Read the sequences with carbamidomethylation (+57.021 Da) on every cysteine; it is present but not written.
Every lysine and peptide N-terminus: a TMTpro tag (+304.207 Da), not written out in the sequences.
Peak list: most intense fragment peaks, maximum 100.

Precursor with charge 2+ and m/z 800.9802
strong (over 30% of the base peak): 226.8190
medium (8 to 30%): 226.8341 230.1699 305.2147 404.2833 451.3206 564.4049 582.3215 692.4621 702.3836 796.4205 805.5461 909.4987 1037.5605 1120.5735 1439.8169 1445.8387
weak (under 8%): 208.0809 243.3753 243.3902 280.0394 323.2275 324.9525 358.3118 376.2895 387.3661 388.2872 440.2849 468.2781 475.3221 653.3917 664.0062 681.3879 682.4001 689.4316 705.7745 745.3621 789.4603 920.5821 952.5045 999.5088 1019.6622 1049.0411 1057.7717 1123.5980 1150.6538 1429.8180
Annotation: 451.32 y1 +K | 564.40 y2 +I | 692.46 y3 +Q | 805.55 y4 +I | 920.58 y5 +D | 468.28 b1 +Y | 582.32 b2 +N | 681.39 b3 +V | 796.42 b4 +D | 909.50 b5 +I | 1037.56 b6 +Q | 1150.65 b7 +I | 440.28 a1 | 653.39 a3 | 305.21 cleaved tag
Likeliest peptide: YNVDIQIK (very high, 99%)
PTMs: only the fixed ones
Error: -1.4 ppm
Intensity explained: 36%
Bonds covered: 7 of 7
Order taken from the database: none

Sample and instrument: Cleavage enzyme: trypsin. Instrument | Orbitrap Fusion Lumos.